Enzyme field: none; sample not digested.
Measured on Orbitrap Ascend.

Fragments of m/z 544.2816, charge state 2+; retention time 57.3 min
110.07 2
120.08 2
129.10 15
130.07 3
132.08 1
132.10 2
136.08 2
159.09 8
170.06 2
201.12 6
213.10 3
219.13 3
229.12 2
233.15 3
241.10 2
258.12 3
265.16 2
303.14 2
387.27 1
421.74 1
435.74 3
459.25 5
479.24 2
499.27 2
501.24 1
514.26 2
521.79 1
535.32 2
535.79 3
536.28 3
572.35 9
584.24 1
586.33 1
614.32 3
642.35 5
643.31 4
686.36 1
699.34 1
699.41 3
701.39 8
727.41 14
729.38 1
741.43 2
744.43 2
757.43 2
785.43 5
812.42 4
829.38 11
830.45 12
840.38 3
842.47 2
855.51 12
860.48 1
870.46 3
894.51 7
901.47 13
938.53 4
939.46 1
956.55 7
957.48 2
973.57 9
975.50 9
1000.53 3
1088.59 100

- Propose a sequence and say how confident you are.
  WAEEGQRVL, 0.99

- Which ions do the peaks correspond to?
  - 132.10: y1
- 387.27: y3
- 572.35: y5
- 701.39: y6
- 901.47: y8
- 258.12: b2
- 159.09: imm. W
Another precursor seems to contribute: DLERKVESL (2+, m/z 544.80): y2 219.13, b2 229.12, b4 514.26, b5 642.35, b6 741.43, b7 870.46, y8 973.57